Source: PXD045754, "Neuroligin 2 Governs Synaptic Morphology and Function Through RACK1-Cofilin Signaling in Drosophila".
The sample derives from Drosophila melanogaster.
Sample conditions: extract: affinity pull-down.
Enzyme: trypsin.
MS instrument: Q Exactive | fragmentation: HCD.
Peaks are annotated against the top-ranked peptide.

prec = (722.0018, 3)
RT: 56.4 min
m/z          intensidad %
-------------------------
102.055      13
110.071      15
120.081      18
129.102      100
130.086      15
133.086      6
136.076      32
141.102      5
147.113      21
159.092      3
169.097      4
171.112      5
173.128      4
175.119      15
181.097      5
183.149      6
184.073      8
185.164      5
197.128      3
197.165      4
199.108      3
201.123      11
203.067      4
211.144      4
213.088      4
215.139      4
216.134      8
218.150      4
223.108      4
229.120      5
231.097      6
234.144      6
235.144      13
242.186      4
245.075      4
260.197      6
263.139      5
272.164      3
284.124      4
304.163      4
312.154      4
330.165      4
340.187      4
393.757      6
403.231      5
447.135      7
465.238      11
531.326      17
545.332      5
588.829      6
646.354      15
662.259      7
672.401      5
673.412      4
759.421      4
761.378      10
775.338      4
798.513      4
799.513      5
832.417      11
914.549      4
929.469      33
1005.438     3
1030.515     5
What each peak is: y1 (175.119) | y2 (304.163) | y3 (403.231) | y4 (531.326) | y5 (646.354) | y6 (761.378) | y7 (832.417) | y8 (929.469) | y8^2+ (465.238) | y9 (1030.515) | b2 (216.134) | b6 (662.259) | b9 (1005.438) | b2-NH3 (199.108) | internal PAD (284.124) | internal DIT-H2O (312.154) | internal DIT (330.165) | internal SDED (447.135) | imm. E (102.055)
Candidates, best first:
1. SKSDEDITEETPADDKVER (99%)
Modifications: none
Calculated monoisotopic mass: 2162.9815 Da
Share of listed intensity explained: 31%
Bonds covered: 12 of 18
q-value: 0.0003
Protein's organism: Drosophila melanogaster
Observed mass: 2162.984 Da